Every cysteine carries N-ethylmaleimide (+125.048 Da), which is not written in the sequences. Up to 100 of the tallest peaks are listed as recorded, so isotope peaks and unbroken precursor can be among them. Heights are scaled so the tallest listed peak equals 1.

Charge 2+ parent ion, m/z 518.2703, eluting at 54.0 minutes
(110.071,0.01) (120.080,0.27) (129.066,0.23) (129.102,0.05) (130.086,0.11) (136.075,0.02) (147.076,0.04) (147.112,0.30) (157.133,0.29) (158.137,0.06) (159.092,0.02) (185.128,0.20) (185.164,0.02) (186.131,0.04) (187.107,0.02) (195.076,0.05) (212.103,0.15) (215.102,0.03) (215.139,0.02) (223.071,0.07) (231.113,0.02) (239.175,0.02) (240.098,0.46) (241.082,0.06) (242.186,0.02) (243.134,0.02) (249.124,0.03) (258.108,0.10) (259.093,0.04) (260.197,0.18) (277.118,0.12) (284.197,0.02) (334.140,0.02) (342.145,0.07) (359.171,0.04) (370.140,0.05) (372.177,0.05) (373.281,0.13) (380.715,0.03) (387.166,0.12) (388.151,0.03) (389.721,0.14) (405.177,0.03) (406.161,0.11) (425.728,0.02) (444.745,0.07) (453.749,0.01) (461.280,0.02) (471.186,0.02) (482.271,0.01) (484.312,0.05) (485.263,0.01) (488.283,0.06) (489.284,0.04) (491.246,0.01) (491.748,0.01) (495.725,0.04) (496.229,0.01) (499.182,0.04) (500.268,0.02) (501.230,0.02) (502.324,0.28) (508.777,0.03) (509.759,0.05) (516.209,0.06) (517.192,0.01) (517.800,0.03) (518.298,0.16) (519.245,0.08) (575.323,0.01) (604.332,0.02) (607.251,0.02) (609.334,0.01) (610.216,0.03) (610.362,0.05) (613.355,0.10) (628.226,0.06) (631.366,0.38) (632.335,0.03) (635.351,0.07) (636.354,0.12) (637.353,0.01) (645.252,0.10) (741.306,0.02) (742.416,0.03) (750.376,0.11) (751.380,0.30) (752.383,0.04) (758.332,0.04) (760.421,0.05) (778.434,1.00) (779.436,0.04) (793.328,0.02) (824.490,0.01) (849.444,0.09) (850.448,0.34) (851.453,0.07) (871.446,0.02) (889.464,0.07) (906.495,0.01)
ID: EQFEELIK
Posterior probability: 0.99
Elemental formula: C47H74N10O16; Mass error: -2.3 ppm; Bond coverage: 7 of 7; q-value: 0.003; Measured neutral mass: 1034.526 Da; Order not shown by the fragments: none
Identified fragments: 147.11 [y1] | 260.20 [y2] | 373.28 [y3] | 502.32 [y4] | 631.37 [y5] | 778.43 [y6] | 389.72 [y6^2] | 906.50 [y7] | 453.75 [y7^2] | 258.11 [b2] | 405.18 [b3] | 129.10 [y1-H2O] | 130.09 [y1-NH3] | 242.19 [y2-H2O] | 484.31 [y4-H2O] | 613.36 [y5-H2O] | 760.42 [y6-H2O] | 380.72 [y6-H2O^2] | 889.46 [y7-NH3] | 444.75 [y7-H2O^2] | 240.10 [b2-H2O] | 241.08 [b2-NH3] | 387.17 [b3-H2O] | 388.15 [b3-NH3] | 516.21 [b4-H2O] | 645.25 [b5-H2O] | 758.33 [b6-H2O] | 509.76 [parent-NH3^2] | 215.14 [internal EL-CO] | 243.13 [internal EL] | 249.12 [internal FE-CO] | 259.09 [internal EE] | 277.12 [internal FE] | 372.18 [internal EEL] | 406.16 [internal FEE] | 485.26 [internal EELI] | 519.25 [internal FEEL] | 120.08 [F immonium] | 779.44 [y6 iso1]

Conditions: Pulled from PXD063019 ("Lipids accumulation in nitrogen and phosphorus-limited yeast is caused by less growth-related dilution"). Species in the dataset: Yarrowia lipolytica and Rhodotorula toruloides. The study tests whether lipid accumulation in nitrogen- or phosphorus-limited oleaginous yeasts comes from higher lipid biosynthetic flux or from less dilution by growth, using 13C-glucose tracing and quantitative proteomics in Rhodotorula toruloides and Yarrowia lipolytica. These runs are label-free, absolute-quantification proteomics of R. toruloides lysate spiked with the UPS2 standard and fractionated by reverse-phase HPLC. Recorded for this sample: strain: IFO0880; material: cells; method: label-free data-dependent acquisition, Orbitrap Fusion Lumos. Digestion protease: trypsin. Fragmentation was done with HCD.